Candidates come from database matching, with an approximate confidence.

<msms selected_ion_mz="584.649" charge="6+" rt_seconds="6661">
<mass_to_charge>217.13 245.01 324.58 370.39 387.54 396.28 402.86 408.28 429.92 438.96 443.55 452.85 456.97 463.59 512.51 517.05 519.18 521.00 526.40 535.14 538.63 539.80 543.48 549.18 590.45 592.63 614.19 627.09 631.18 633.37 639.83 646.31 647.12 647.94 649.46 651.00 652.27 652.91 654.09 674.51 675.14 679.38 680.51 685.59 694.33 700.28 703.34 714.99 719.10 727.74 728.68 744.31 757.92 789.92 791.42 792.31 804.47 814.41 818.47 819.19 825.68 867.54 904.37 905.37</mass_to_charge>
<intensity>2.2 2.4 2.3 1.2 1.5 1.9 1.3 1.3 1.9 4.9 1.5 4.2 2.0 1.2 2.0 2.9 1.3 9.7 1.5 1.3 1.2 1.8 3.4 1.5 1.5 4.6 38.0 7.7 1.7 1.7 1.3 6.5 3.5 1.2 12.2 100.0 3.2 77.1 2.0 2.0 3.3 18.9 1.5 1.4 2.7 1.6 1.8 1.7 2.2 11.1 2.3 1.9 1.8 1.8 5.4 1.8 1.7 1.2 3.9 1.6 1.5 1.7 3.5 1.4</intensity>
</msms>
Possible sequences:
- DEERTC[Carbamidomethyl]IFSGKPNIDILKQIIEVTLSREKA (confident, 99%)
Monoisotopic mass: 3501.8501 Da | Explained intensity: 17% | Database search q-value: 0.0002 | Source protein: Threonine synthase (thrc, Q42598) | Location: 485-514
Fragment ions:
* 217.13 = a(2)
* 245.01 = b(2)
* 614.19 = b(5)-NH3
* 727.74 = y(19)+++
* 791.42 = b(6)
* 792.31 = b(6) isotope
* 904.37 = b(7)
* 905.37 = b(7) isotope

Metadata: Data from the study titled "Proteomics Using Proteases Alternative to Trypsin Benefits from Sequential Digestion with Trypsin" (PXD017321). The sample was taken from Schizosaccharomyces pombe OY26. Experimental condition: strain: oy26; material: whole cell lysate; extract: in-gel digest with AspN. Protein digestion was performed with Asp-N. Instrument used: LTQ Orbitrap Elite. Fragmentation used: CID. Fragment masses are of low resolution, good to about 0.5 m/z.